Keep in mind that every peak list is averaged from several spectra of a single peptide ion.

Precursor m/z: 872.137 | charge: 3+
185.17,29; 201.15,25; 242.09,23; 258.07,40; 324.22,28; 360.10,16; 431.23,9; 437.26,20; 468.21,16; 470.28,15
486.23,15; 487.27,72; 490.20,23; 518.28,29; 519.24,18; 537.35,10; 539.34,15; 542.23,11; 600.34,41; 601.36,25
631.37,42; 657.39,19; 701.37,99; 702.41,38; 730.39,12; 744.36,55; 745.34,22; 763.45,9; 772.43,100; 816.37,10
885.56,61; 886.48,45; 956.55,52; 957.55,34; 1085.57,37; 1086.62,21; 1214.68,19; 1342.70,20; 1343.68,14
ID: SGYPILIVAEDIEQ(+0.98)EALATLVVNR
Posterior probability: 0.99
Chemical formula: C117H192N28O39 | Calculated mass: 2613.3901 Da | Share of listed intensity explained: 61% | Residues the ladder does not order: S1-I5, V8-E13, V21-R24
Peak assignments: 470.28 y4-NH3; 487.27 y4; 490.20 a5; 518.28 b5; 600.34 y5; 631.37 b6; 701.37 y6; 702.41 y6+i; 744.36 b7; 745.34 b7+i; 772.43 y7; 885.56 y8; 956.55 y9; 1085.57 y10; 1086.62 y10+i; 1214.68 y11

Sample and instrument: Biological source: Zea mays. The fragmentation method was HCD. Fragment m/z values are accurate only to about 0.5.